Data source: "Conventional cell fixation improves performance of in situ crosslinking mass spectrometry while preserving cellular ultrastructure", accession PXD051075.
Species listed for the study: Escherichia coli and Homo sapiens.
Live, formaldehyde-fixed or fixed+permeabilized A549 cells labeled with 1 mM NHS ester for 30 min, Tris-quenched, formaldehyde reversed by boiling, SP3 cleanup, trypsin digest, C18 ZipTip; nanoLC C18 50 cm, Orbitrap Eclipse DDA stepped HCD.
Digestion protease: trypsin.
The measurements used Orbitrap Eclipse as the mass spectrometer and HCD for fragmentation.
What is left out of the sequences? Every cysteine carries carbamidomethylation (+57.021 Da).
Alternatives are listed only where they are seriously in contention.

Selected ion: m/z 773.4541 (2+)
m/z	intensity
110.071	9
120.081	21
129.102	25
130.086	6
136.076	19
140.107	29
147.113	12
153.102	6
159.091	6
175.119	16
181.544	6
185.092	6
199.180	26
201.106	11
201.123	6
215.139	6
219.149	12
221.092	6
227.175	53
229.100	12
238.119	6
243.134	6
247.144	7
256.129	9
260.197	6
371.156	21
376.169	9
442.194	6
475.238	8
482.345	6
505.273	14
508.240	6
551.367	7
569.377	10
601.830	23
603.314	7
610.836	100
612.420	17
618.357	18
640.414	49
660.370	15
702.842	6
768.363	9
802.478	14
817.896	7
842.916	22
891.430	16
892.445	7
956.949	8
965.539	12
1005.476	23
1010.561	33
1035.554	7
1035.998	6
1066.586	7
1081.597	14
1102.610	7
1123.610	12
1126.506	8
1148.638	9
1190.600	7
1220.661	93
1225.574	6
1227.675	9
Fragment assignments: 175.119 (y(1) +R), 505.273 (y(5)), 618.357 (y(6) +I), 802.478 (y(7) +K[+56.0262]), 965.539 (y(8) +Y), 1066.586 (y(9) +T), 1123.610 (y(10) +G), 1220.661 (y(11) +P), 610.836 (y(11)++), 660.370 (y(12)++ +V), 227.175 (b(2) +LL), 601.830 (y(11)-H2O++), 199.180 (a(2)), 215.139 (internal-IT), 238.119 (internal-PGT-H2O), 256.129 (internal-PGT), 603.314 (internal-PGTYK[+56.0262]), 136.076 (imm(Y))
Best candidate: LLVPGTYK[+56.0262]ITASAR 0.90
Chemical formula: C71H120N18O20 | Calculated monoisotopic mass: 1544.8926 Da | Mass error: +0.7 ppm | Share of listed intensity explained: 46% | Bond coverage: 9 of 13 | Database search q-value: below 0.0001 | From protein: Carboxypeptidase D (CPD, O75976) | Location: 834-847 | Taxon: Homo sapiens | Measured neutral mass: 1544.894 Da